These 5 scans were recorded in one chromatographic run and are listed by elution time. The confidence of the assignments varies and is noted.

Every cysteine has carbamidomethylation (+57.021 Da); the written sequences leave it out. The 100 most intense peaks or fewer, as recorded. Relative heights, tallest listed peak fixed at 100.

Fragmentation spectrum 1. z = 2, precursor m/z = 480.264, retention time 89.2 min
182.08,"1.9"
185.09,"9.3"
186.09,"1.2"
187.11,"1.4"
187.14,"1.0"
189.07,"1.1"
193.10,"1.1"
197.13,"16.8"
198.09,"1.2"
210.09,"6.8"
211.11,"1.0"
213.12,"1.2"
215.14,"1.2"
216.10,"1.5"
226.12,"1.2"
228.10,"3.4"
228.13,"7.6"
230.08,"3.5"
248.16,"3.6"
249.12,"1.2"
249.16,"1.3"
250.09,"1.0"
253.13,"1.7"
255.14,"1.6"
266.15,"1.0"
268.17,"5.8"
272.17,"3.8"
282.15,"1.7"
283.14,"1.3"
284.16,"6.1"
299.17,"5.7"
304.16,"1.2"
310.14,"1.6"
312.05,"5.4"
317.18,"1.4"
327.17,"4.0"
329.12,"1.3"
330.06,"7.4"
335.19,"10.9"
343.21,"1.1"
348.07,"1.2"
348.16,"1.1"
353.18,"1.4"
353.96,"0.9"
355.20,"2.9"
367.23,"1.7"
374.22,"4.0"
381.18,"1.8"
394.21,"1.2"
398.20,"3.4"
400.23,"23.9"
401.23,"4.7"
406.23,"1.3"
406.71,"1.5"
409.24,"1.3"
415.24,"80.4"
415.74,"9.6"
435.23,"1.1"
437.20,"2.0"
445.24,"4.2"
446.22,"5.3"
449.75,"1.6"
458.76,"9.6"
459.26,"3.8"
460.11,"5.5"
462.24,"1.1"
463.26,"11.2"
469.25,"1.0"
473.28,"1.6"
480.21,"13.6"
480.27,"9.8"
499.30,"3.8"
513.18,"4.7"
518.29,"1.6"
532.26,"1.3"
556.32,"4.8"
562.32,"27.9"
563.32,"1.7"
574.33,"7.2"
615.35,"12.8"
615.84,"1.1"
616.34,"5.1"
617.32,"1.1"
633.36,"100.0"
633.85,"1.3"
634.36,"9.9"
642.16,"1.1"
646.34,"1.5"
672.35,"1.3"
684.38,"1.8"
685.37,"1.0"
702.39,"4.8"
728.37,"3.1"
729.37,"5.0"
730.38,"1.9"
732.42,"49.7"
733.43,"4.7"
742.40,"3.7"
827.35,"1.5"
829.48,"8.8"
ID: [Carbamyl]-SPVAVQSTK
Est. probability: 0.99
Runners-up: n/a
PTMs: carbamylation on the N-terminus
Identified fragments: 197.13: int PV; 198.09: int QS-18; 210.09: b2-18; 216.10: int QS; 228.10: b2; 228.13: int VQ; 248.16: y2; 268.17: int PVA; 299.17: a3; 317.18: y6^2; 327.17: b3; 335.19: y3; 367.23: int PVAV; 398.20: b4; 406.23: y8-18^2; 415.24: y8^2; 415.74: y8^2 M+1; 445.24: y4-18; 446.22: y4-17; 463.26: y4; 562.32: y5; 563.32: y5 M+1; 615.35: y6-18; 633.36: y6; 634.36: y6 M+1; 732.42: y7; 733.43: y7 M+1; 829.48: y8

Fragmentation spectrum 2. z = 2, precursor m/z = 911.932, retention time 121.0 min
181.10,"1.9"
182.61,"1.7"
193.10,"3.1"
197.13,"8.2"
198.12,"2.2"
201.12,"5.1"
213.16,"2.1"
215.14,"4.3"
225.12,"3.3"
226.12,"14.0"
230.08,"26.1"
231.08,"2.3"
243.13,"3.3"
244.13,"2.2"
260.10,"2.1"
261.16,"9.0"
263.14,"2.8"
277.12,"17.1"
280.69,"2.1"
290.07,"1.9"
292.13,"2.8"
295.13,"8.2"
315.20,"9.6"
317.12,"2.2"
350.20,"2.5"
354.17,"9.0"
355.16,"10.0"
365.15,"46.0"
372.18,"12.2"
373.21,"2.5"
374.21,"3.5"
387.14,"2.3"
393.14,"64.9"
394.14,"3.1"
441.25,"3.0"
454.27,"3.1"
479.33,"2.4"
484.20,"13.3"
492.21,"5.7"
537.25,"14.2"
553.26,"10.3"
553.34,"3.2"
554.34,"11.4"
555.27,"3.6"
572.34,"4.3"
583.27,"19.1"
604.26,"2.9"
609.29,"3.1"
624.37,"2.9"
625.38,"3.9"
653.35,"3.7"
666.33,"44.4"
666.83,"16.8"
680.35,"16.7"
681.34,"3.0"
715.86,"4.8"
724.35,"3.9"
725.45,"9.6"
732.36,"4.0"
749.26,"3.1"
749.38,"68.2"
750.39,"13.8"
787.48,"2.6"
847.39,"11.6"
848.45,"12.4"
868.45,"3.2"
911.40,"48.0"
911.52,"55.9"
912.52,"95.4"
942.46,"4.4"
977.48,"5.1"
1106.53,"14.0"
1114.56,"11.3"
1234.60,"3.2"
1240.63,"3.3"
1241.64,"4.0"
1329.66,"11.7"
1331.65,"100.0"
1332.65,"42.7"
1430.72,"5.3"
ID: [Carbamyl]-EGYVPQEEVPVYENK
Est. probability: 0.99
Runners-up: n/a
PTMs: carbamylation on the N-terminus
Identified fragments: 197.13: int VP; 198.12: int PQ-28; 226.12: int PQ; 230.08: b2; 231.08: b2 M+1; 244.13: y2-17; 261.16: y2; 263.14: int YV; 355.16: int PQE; 365.15: a3; 393.14: b3; 394.14: b3 M+1; 484.20: int PQEE; 492.21: b4; 553.26: y4; 583.27: int PQEEV; 609.29: y10-17^2; 666.33: y11^2; 666.83: y11^2 M+1; 715.86: y12^2; 732.36: y6-17; 749.38: y6; 750.39: y6 M+1; 848.45: y7; 977.48: y8; 1106.53: y9; 1234.60: y10; 1331.65: y11; 1332.65: y11 M+1; 1430.72: y12

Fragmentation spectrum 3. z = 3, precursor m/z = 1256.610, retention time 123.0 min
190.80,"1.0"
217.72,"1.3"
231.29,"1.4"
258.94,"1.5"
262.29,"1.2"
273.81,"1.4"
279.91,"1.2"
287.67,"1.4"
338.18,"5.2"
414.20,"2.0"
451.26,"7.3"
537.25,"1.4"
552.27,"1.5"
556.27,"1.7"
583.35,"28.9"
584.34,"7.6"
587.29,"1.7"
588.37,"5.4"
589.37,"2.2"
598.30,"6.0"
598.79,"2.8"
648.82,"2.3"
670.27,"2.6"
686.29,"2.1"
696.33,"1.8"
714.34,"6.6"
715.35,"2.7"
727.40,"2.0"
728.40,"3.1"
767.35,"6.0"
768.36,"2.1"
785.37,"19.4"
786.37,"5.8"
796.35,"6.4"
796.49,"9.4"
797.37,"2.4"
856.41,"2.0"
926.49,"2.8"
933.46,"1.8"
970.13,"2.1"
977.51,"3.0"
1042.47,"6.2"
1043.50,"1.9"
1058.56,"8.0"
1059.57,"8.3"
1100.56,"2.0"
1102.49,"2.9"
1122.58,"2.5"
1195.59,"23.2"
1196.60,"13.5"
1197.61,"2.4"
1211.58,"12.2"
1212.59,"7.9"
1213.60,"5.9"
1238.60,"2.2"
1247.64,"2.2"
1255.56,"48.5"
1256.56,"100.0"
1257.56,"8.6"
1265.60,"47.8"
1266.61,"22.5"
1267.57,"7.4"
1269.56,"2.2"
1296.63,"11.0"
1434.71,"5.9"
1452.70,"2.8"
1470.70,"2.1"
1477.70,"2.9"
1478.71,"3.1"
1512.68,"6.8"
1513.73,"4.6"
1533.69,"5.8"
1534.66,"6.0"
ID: TDTPPSSVPTSVISTPSTEEIQSETPGDAQGSPPELK with an M+1 precursor
Est. probability: 0.55
Runners-up: n/a
Identified fragments: 583.35: y5; 584.34: y5 M+1; 598.30: y12^2; 598.79: y12^2 M+1; 648.82: y13^2; 686.29: b7; 727.40: y7; 728.40: y7 M+1; 767.35: b8-18; 768.36: b8-18 M+1; 785.37: b8; 786.37: b8 M+1; 926.49: y9; 1195.59: y12; 1296.63: y13; 1452.70: b15-18

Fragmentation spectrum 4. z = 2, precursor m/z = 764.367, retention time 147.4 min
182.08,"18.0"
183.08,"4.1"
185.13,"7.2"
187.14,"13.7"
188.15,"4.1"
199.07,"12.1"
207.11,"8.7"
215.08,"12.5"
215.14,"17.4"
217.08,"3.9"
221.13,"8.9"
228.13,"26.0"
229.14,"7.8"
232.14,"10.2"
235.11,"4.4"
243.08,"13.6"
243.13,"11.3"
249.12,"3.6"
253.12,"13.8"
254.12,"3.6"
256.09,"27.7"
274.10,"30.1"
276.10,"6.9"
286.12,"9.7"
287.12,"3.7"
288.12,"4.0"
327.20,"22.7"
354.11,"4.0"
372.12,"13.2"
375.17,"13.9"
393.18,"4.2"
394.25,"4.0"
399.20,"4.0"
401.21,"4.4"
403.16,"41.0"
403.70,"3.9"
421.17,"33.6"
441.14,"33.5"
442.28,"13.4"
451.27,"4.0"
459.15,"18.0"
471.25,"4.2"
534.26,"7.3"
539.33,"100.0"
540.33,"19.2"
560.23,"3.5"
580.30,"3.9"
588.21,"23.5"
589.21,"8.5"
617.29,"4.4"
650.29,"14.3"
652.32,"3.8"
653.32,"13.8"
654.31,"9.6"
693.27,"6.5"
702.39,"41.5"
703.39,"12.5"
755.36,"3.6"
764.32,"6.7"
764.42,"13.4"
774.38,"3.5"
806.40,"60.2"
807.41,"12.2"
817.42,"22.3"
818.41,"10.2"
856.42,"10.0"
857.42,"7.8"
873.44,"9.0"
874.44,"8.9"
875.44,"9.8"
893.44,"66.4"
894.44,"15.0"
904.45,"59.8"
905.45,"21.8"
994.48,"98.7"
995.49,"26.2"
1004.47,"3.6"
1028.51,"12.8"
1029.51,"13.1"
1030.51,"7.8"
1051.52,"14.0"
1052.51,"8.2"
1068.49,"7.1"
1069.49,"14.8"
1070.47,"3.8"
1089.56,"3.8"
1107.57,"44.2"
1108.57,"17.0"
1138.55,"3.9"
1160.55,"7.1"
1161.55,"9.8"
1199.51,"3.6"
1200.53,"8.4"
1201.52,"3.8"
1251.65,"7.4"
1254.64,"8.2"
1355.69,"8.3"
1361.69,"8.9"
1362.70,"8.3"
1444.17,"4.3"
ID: [Carbamyl]-ETFLTSPEELYR
Est. probability: 0.99
Runners-up: n/a
PTMs: carbamylation on the N-terminus
Identified fragments: 256.09: b2-18; 274.10: b2; 393.18: a3; 403.16: b3-18; 403.70: y6^2; 421.17: b3; 451.27: y3; 534.26: b4; 580.30: y4; 617.29: b5-18; 755.36: prec-18^2; 806.40: y6; 807.41: y6 M+1; 893.44: y7; 894.44: y7 M+1; 994.48: y8; 995.49: y8 M+1; 1089.56: y9-18; 1107.57: y9; 1108.57: y9 M+1; 1254.64: y10; 1355.69: y11

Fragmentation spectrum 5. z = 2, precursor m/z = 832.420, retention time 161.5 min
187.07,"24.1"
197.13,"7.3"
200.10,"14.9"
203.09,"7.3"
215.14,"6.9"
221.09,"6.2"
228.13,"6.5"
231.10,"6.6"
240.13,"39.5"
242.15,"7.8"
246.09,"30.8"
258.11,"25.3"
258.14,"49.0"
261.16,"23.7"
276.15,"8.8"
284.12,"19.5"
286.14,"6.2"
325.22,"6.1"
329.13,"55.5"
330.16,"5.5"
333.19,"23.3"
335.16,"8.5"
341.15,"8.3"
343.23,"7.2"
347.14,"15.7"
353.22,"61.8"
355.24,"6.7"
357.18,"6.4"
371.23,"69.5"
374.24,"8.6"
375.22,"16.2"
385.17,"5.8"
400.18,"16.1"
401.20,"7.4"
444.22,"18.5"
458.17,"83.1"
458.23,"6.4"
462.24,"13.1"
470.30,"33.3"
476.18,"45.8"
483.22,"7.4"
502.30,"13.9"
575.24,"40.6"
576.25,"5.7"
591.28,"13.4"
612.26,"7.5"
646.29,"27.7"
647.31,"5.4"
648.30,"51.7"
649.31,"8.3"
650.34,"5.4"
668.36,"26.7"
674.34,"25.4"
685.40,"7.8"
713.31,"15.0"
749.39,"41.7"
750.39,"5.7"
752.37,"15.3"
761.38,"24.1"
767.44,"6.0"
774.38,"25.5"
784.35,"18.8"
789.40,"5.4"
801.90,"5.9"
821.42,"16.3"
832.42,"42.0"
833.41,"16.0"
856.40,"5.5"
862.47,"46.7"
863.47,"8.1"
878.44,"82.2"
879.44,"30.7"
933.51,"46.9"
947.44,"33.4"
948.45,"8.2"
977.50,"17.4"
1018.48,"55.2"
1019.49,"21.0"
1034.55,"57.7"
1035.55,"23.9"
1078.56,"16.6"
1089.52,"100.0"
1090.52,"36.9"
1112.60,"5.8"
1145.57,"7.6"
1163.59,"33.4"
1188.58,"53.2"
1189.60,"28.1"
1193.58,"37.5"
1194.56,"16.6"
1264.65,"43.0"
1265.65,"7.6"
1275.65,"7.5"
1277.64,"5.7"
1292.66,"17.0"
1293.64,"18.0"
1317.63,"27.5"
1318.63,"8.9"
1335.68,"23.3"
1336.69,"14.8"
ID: [Carbamyl]-VGEATETALTCLVEK
Est. probability: 0.99
Runners-up: n/a
PTMs: carbamylation on the N-terminus
Identified fragments: 200.10: b2; 258.11: int GEA; 258.14: y2-18; 276.15: y2; 375.22: y3; 400.18: b4; 470.30: y4-18; 483.22: b5-18; 612.26: b6-18; 713.31: b7-18; 749.39: y6; 752.37: y14-18^2; 761.38: y14^2; 784.35: b8-18; 862.47: y7; 863.47: y7 M+1; 933.51: y8; 1034.55: y9; 1035.55: y9 M+1; 1145.57: y10-18; 1163.59: y10; 1264.65: y11; 1265.65: y11 M+1; 1335.68: y12; 1336.69: y12 M+1

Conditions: The biological source of the sample is Homo sapiens. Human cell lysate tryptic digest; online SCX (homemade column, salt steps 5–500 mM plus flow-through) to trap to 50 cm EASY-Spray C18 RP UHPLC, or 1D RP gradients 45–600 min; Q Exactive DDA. Recorded for this sample: run type: fraction series; material: cell lysate tryptic digest; method: 2D SCX-RP UHPLC-MS/MS, long gradients; fraction: SCX flow-through. Enzyme: trypsin. The technique used to fragment the peptides was HCD.